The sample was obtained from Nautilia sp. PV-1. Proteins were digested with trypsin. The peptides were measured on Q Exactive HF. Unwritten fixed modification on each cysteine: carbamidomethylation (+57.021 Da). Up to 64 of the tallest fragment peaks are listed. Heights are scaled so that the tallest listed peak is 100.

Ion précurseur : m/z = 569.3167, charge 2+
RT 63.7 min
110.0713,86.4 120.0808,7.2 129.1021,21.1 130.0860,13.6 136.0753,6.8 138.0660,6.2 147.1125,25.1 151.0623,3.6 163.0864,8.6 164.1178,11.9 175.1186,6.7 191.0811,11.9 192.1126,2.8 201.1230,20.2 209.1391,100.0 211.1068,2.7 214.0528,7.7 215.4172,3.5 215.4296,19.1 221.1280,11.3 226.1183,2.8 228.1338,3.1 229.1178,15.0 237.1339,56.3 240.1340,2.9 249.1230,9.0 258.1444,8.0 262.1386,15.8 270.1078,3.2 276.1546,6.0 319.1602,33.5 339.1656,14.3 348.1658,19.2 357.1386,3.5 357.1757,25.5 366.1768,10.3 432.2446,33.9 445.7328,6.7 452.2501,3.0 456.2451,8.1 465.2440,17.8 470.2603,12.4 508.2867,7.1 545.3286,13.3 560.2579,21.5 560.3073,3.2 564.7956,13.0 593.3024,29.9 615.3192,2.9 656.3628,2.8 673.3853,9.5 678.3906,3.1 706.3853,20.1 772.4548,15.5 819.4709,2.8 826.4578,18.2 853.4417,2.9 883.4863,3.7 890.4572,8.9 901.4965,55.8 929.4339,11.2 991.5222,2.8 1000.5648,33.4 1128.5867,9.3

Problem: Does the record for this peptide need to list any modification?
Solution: No reportable modification.

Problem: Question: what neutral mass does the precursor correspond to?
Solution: Using (m/z − 1.00728) × 2, the mass is 1136.619 Da.

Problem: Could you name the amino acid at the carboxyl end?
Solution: K = lysine.

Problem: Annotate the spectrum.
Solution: 147.1125 -> y1+ +K, 262.1386 -> y2+ +D, 319.1602 -> y3+ +G, 432.2446 -> y4+ +L, 545.3286 -> y5+ +I, 673.3853 -> y6+ +Q, 772.4548 -> y7+ +V, 901.4965 -> y8+ +E, 1000.5648 -> y9+ +V, 237.1339 -> b2+ +HV, 366.1768 -> b3+ +E, 465.2440 -> b4+ +V, 593.3024 -> b5+ +Q, 706.3853 -> b6+ +I, 819.4709 -> b7+ +L, 991.5222 -> b9+ +GD, 129.1021 -> y1-H2O+, 130.0860 -> y1-NH3+, 656.3628 -> y6-NH3+, 883.4863 -> y8-H2O+, 348.1658 -> b3-H2O+, 209.1391 -> a2+, 678.3906 -> a6+, 560.3073 -> parent-H2O++, 201.1230 -> internal VE-CO, 211.1068 -> internal VE-H2O, 228.1338 -> internal VQ, 229.1178 -> internal VE, 339.1656 -> internal EVQ-H2O, 357.1757 -> internal EVQ, 456.2451 -> internal VEVQ, 470.2603 -> internal EVQI, 110.0713 -> Imm-H

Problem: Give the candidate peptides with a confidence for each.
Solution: HVEVQILGDK
ID confidence: 0.99
Alternatives: n/a

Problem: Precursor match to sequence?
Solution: Theoretical m/z = 569.3168, thus error = -0.1 ppm.

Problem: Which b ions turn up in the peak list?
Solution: b2, b3, b4, b5, b6, b7 and b9.

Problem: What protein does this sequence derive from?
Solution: Biotin carboxylase (accC, B9L792, Nautilia profundicola), residues 207 to 216.